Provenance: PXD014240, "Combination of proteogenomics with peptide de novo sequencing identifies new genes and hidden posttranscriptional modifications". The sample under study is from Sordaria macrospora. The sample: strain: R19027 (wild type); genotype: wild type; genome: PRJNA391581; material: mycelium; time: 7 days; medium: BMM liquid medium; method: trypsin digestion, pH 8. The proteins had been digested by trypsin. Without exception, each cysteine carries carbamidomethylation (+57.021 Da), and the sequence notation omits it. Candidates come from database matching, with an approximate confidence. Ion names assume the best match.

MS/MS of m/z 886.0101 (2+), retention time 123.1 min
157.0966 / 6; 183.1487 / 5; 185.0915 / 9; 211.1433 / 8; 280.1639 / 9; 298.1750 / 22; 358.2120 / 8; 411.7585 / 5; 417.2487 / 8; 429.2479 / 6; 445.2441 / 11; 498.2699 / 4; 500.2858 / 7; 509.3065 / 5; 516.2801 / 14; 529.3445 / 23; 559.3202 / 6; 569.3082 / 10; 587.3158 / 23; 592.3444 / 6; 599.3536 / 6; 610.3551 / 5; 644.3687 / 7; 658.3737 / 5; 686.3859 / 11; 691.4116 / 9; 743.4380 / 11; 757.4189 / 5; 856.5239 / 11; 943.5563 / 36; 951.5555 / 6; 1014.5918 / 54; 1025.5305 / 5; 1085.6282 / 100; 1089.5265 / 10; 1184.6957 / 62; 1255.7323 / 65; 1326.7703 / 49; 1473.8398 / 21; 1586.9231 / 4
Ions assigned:
| m/z | ion |
|---|---|
| 529.3445 | y5+ |
| 644.3687 | y6+ |
| 743.4380 | y7+ |
| 856.5239 | y8+ |
| 943.5563 | y9+ |
| 1014.5918 | y10+ |
| 1085.6282 | y11+ |
| 1184.6957 | y12+ |
| 1255.7323 | y13+ |
| 1326.7703 | y14+ |
| 1473.8398 | y15+ |
| 1586.9231 | y16+ |
| 185.0915 | b2+ |
| 298.1750 | b3+ |
| 445.2441 | b4+ |
| 516.2801 | b5+ |
| 587.3158 | b6+ |
| 686.3859 | b7+ |
| 757.4189 | b8+ |
| 280.1639 | b3-H2O+ |
| 498.2699 | b5-H2O+ |
| 569.3082 | b6-H2O+ |
| 157.0966 | a2+ |
| 417.2487 | a4+ |
| 559.3202 | a6+ |
| 183.1487 | internal-PL-CO |
| 211.1433 | internal-PL |
| 358.2120 | internal-PLF |
| 429.2479 | internal-PLFA |
| 500.2858 | internal-PLFAA |
| 599.3536 | internal-PLFAAV |
Top hit: SPLFAAVAASLVDLAGLR
Match confidence: 0.99
Could also be: nothing close
Mods: none
Calculated mass: 1770.0040 Da
Precursor error: +0.9 ppm
Explained intensity: 92%
Cleavages seen: 12 of 17
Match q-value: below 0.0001
Source protein: catechol O-methyltransferase (SMACR_03043, A0A8S8ZNT0)
Position in protein: 119-136
Neutral mass: 1770.006 Da
Residues whose order the peaks leave open: S1-P2, L14-R18